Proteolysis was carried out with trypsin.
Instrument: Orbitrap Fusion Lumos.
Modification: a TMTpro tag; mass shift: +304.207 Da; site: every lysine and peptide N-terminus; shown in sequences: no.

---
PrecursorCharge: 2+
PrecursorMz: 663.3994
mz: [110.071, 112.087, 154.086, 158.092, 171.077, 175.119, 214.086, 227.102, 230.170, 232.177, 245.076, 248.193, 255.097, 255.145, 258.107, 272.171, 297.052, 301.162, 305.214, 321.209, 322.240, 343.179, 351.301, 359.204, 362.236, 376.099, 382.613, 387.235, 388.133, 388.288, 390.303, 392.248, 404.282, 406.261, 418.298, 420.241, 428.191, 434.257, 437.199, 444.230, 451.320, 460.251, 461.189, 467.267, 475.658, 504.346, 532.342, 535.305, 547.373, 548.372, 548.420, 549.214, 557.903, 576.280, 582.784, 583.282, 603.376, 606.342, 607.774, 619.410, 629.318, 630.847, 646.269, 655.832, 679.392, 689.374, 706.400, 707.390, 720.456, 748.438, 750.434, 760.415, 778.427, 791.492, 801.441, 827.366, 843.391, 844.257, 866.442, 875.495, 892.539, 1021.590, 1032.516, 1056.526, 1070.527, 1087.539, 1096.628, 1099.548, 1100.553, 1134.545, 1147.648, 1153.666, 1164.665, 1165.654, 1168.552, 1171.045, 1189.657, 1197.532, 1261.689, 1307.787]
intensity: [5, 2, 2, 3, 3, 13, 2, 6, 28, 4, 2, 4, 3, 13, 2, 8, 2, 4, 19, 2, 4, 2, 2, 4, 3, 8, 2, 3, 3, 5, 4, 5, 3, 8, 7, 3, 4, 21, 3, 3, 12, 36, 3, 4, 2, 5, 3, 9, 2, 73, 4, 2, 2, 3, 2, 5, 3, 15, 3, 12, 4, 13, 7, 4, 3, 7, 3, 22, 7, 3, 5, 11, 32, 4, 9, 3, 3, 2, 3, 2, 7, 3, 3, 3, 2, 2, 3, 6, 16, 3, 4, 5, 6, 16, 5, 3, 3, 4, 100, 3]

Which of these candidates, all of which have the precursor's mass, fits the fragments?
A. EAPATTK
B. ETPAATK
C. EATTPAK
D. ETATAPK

D; ETATAPK.

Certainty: 0.99
Peak annotations: 305.214 cleaved tag, 406.261 a(1), 434.257 b(1), 451.320 y(1), 535.305 b(2), 548.372 y(2), 606.342 b(3), 619.410 y(3), 679.392 a(4), 689.374 b(4)-H2O, 707.390 b(4), 720.456 y(4), 750.434 a(5), 760.415 b(5)-H2O, 778.427 b(5), 791.492 y(5), 892.539 y(6)